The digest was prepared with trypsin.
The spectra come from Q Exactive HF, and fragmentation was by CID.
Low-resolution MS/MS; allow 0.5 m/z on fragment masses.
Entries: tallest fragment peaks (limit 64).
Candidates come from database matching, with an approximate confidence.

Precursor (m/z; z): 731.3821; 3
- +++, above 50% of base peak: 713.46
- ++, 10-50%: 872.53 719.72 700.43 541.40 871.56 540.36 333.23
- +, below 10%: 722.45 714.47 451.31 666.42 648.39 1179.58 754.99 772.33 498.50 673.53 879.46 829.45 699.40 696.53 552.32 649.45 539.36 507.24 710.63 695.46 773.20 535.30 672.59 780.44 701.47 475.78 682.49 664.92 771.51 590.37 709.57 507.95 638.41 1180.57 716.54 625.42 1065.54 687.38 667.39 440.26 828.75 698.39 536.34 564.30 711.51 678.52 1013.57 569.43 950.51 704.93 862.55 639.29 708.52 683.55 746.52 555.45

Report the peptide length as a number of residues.
14 residues in total.

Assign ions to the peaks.
451.31 y1; 535.30 y2-NH3; 552.32 y2; 564.30 y7++; 590.37 b8++; 648.39 y3-H2O or y9-H2O++; 666.42 y3; 667.39 y3 M+1; 780.44 b4; 829.45 y4; 871.56 b13++; 879.46 b5; 950.51 b6; 1013.57 y6; 1065.54 b7; 1179.58 b8; 1180.57 b8 M+1

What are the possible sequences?
1. (tmtpro)-LC(cam)AMVADNPSYNTK(tmtpro), probability 99%